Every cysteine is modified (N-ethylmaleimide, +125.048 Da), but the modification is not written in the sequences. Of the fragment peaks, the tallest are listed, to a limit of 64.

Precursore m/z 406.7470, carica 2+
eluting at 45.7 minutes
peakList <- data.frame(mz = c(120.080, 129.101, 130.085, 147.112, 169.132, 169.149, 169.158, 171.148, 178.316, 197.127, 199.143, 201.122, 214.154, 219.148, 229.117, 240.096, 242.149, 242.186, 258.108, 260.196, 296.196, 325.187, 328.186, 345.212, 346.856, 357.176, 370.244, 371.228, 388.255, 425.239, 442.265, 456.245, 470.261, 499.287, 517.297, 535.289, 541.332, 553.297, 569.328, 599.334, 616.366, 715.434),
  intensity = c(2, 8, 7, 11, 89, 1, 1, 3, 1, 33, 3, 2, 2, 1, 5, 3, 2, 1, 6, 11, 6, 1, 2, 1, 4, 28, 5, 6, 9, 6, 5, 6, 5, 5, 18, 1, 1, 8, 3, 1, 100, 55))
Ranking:
  PVVEQIK (99%)
Modifications: none | Molecular formula: C37H65N9O11 | Calculated mass: 811.4804 Da | Precursor error: -1.1 ppm | Share of listed intensity explained: 95% | Cleavages seen: 6 of 6 | Peptide ends: one end was not made by the enzyme
Assignments: y1-H2O (129.10) | y1-NH3 (130.09) | y1 (147.11) | a2 (169.13) | int. VV-CO (171.15) | b2 (197.13) | int. VV (199.14) | int. VE-CO (201.12) | int. QI-CO (214.15) | int. VE (229.12) | int. EQ-H2O (240.10) | int. QI (242.15) | y2-H2O (242.19) | int. EQ (258.11) | y2 (260.20) | b3 (296.20) | int. VVE (328.19) | int. VEQ (357.18) | y3-H2O (370.24) | y3-NH3 (371.23) | y3 (388.26) | b4 (425.24) | int. VVEQ (456.25) | int. VEQI (470.26) | y4-H2O (499.29) | y4 (517.30) | b5-H2O (535.29) | b5 (553.30) | y5-NH3 (599.33) | y5 (616.37) | y6 (715.43)

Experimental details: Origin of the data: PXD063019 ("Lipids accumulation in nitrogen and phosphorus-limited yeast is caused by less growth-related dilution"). The study covers Yarrowia lipolytica and Rhodotorula toruloides. The digestion used trypsin. Fragmentation technique: HCD.